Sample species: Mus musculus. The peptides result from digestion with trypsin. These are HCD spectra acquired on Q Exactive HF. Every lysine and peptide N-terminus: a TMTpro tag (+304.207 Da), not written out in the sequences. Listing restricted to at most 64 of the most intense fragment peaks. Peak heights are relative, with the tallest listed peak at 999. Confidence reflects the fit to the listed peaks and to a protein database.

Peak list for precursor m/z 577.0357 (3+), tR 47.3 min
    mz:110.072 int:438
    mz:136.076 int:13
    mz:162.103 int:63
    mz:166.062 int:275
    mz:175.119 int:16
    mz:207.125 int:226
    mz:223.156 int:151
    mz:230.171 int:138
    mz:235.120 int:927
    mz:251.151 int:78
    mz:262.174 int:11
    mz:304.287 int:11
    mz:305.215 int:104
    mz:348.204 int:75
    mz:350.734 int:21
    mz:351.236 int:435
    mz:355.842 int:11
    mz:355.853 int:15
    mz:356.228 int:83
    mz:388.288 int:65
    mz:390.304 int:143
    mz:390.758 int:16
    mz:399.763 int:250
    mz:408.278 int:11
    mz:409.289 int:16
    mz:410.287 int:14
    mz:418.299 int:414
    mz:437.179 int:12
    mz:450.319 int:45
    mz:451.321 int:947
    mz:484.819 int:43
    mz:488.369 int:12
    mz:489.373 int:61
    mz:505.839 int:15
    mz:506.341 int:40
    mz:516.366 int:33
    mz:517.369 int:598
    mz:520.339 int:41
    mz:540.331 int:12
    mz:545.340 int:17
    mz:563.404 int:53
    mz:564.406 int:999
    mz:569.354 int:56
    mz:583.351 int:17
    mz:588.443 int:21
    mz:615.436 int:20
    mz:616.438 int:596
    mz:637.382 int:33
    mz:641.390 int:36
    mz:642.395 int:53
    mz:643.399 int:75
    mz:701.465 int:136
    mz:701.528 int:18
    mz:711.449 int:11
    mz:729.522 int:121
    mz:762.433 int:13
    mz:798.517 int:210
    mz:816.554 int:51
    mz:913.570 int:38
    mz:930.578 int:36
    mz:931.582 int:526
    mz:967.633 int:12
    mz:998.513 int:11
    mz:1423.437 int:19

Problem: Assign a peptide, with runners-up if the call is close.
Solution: LVVISDPHIK
Match confidence: secure, 99%
Next best: none in contention

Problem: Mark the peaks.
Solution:
y2: 564.406
y1: 451.321
int PH: 235.120
b2: 517.369
b3: 616.438
b6: 931.582
imm(H): 110.072
y3^2: 351.236
b1: 418.299
y4^2: 399.763
int PH-CO: 207.125
y4: 798.517
int HI-CO: 223.156
a1: 390.304
y3: 701.465
b4: 729.522
cleaved tag: 305.215
int HI: 251.151
int PHI: 348.204
a2: 489.373
b5: 816.554
b6-H2O: 913.570
a3: 588.443
a4: 701.528
b8^2: 583.351
int SDPH: 437.179

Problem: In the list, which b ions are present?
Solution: b1, b2, b3, b4, b5, b6 and b8.

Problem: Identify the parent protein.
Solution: Neutral alpha-glucosidase C (Ganc, Q8BVW0), residues 416 to 425.